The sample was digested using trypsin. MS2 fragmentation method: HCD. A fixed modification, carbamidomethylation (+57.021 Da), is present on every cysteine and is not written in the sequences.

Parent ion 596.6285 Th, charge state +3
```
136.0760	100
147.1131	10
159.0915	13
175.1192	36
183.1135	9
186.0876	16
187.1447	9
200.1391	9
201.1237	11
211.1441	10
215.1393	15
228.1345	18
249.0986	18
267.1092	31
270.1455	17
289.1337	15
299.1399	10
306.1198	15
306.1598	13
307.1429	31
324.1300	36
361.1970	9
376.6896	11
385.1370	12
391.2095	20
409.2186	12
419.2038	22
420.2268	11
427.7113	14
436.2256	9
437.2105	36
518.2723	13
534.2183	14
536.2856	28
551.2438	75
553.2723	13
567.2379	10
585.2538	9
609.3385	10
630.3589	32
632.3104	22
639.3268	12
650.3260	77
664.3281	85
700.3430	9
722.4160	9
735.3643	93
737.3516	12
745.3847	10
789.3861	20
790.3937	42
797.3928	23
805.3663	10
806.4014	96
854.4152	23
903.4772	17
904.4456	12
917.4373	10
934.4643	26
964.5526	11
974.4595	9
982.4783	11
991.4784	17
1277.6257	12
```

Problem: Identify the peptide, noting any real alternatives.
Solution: EHGIVNFGQAALNMMR, firm, 99%

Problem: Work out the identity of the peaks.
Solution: 175.12: y1, 306.16: y2, 551.24: y4, 664.33: y5, 735.36: y6, 806.40: y7, 934.46: y8, 991.48: y9, 267.11: b2, 324.13: b3, 437.21: b4, 536.29: b5, 650.33: b6, 797.39: b7, 854.42: b8, 427.71: b8^2, 982.48: b9, 289.13: y2-17, 534.22: y4-17, 917.44: y8-17, 974.46: y9-17, 249.10: b2-18, 306.12: b3-18, 419.20: b4-18, 518.27: b5-18, 632.31: b6-18, 409.22: a4, 186.09: int. GQ, 200.14: int. LN-28, 228.13: int. LN